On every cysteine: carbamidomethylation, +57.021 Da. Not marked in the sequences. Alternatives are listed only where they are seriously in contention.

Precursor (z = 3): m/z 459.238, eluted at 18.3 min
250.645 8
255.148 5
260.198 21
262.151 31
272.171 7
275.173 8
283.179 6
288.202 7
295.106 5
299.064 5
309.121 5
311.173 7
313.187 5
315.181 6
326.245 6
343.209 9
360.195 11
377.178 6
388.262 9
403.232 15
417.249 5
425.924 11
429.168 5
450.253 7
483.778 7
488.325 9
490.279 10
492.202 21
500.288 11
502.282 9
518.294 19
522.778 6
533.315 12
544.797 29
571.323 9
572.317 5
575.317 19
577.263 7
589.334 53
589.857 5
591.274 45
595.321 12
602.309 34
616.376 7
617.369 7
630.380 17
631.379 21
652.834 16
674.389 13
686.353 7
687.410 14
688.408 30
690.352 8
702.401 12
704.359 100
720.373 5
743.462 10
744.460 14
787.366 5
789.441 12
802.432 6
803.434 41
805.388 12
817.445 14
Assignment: ATDERVDVFAPR 0.99
PTMs: none | Calculated mass: 1374.6892 Da | Explained intensity: 18% | Bond coverage: 8 of 11 | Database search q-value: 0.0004 | From protein: Carboxyl-terminal protease family protein (MXAN_5808, Q1D078) | Protein positions: 468-479 | Organism: Myxococcus xanthus | Neutral mass: 1374.692 Da
Labelled peaks: 803.434 -> y(7), 602.309 -> y(10)++, 544.797 -> y(9)++, 652.834 -> y(11)++, 490.279 -> y(4), 343.209 -> y(3), 272.171 -> y(2), 787.366 -> b(7), 572.317 -> y(5)-NH3, 255.148 -> y(2)-NH3

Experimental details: The sample was obtained from Myxococcus xanthus DK 1622. Recorded for this sample: strain: DK1622 background; material: cells. Proteolytic enzyme: trypsin. Data were collected with HCD fragmentation on Orbitrap Exploris 480.